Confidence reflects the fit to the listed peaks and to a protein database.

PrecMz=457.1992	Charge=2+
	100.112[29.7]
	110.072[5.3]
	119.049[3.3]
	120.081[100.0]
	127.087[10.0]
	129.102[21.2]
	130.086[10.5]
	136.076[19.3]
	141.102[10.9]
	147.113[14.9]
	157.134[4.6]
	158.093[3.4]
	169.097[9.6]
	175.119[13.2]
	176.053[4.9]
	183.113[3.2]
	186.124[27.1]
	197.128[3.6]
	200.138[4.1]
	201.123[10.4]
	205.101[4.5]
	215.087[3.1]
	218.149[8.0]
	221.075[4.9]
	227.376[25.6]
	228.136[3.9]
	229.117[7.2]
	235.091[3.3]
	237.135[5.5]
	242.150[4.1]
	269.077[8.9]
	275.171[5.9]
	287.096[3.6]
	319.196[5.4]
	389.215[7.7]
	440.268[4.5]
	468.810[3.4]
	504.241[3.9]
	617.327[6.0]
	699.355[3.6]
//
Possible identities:
1. FC[+45.9877]LDNGAK (confidence 0.99)
Modifications: methylthio (MMTS) blocking on C2
Elemental formula: C38H60N10O12S2
Monoisotopic mass: 912.3834 Da
Matched intensity: 48%
Protein: Phosphoglycerate kinase 1 (PGK1, P00558)
Taxon: Homo sapiens
Measured neutral mass: 912.384 Da
Order not shown by the fragments: F1-C2
Peak labels: 120.081 F immonium, 129.102 y1-H2O, 130.086 y1-NH3, 147.113 y1, 200.138 y2-H2O, 201.123 y2-NH3, 218.149 y2, 229.117 int(LD), 269.077 a2, 275.171 y3, 389.215 y4, 504.241 y5, 617.327 y6

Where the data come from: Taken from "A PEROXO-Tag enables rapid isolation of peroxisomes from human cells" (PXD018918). Sample: Homo sapiens. Sample details: strain: HEK293T; material: whole-cell lysate; extract: none (whole-cell digest); pool: Control-PEROXO and HA-PEROXO cells combined, high pH fractionated. Peptides were generated by digestion with trypsin. Data acquired on Q Exactive HF-X.